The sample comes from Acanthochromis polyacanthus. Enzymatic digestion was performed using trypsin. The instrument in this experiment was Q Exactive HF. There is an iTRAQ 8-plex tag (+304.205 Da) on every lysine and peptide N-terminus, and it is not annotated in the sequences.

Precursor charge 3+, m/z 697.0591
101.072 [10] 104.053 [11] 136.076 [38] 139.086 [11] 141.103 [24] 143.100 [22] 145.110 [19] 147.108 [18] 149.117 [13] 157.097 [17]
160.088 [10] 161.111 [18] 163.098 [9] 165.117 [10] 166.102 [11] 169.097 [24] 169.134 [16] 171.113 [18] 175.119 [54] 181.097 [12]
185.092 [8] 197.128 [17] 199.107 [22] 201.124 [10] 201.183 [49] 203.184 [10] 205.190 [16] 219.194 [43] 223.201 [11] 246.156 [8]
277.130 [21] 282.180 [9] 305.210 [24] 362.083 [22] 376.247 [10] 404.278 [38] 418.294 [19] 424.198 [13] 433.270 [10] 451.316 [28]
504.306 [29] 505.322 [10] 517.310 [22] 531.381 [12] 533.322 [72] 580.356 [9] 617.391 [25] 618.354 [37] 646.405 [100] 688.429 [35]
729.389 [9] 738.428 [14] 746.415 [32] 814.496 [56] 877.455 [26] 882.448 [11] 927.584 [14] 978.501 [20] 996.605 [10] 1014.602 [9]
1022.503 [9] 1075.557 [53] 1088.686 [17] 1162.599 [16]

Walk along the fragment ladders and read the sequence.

A neutral mass of 2088.155 Da follows from the precursor at m/z 697.0591 with charge 3+.

Here is the y series, read from the C-terminus and starting from water plus a proton (19.018):
y1 175.119: +156.101 = R
y2 246.156: +71.037 = A
y(n) 517.310: +271.154 = a gap that this step does not resolve
y(n) 618.354: +101.044 = T
y(n) 746.415: +128.061 = Q
y(n) 877.455: +131.040 = M
y(n) 978.501: +101.046 = T
y(n) 1075.557: +97.056 = P
y(n) 1162.599: +87.042 = S
Remaining mass between the last y ion and MH+: 926.56 = a gap that this step does not resolve

We read the b series from the N-terminus, starting from a proton (1.007):
b1 404.278: +403.271 = V with the terminal +304.21
b2 533.322: +129.044 = E
b3 646.405: +113.083 = L/I
b5 814.496: +168.091 = a gap that may be A + P (this step gives no order)
b6 927.584: +113.088 = L/I
b7 1014.602: +87.018 = S

These singly charged ions give only part of the sequence: VEL[gap 168.091]LSPTMQT[gap 271.154]AR. I and L are not distinguished.

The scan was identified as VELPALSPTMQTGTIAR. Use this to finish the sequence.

168.091 Da is PA, whose residues add up to 168.090.
271.154 Da is GTI, whose residues add up to 271.153.
The peptide's calculated mass is 2088.156 Da.

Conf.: 99%
Explained peaks: 175.12 [y1] | 246.16 [y2] | 517.31 [y5] | 618.35 [y6] | 746.42 [y7] | 877.46 [y8] | 978.50 [y9] | 1075.56 [y10] | 1162.60 [y11] | 404.28 [b1] | 533.32 [b2] | 646.41 [b3] | 814.50 [b5] | 927.58 [b6] | 1014.60 [b7] | 729.39 [y7-NH3] | 996.61 [b7-H2O] | 505.32 [a2] | 141.10 [internal-PA-CO] | 157.10 [internal-SP-CO] | 169.10 [internal-PA] | 171.11 [internal-PT-CO] | 181.10 [internal-PT-H2O] | 185.09 [internal-SP] | 199.11 [internal-PT] | 201.12 [internal-LS] | 282.18 [internal-LPA] | 101.07 [imm(Q)] | 104.05 [imm(M)] | 305.21 [intact tag]